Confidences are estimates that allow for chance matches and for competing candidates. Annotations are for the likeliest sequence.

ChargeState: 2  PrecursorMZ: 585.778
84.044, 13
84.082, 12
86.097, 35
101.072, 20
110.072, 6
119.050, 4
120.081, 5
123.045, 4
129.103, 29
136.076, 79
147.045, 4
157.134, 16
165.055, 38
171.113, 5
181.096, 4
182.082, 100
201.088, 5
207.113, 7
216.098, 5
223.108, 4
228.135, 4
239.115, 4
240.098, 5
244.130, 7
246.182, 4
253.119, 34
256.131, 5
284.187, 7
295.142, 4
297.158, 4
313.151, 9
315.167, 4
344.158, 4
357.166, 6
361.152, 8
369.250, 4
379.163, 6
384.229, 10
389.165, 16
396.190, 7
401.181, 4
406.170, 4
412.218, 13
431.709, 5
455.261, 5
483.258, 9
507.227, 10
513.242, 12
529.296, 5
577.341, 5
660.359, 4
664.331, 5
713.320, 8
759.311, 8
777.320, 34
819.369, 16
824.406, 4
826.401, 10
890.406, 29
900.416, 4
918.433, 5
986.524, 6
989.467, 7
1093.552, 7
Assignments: 182.082 [y1 +Y], 253.119 [y2 +A], 664.331 [y7], 379.163 [b3 +YSQ], 507.227 [b4 +Q], 819.369 [b8], 918.433 [b9 +V], 989.467 [b10 +A], 361.152 [b3-H2O], 900.416 [b9-H2O], 223.108 [a2], 216.098 [ASG internal], 228.135 [GVA internal], 244.130 [SGV internal], 256.131 [PAS internal], 297.158 [QPA internal], 313.151 [PASG internal], 315.167 [ASGV internal], 344.158 [SQQ internal], 412.218 [PASGV internal], 483.258 [PASGVA internal], 84.044 [immonium Q-NH3], 101.072 [immonium Q], 136.076 [immonium Y]
First choice: YSQQPASGVAY [0.99]
Mods: none
Calculated mass: 1169.5353 Da
Taxon: Homo sapiens
Order not shown by the fragments: Y1-Q3, P5-G8

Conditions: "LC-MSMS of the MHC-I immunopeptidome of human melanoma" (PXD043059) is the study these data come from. The analysed material came from Homo sapiens. Sample conditions: extract: MHC class I immunoprecipitated peptides. The peptides went into the measurement without being digested by a protease. Recorded on orbitrap.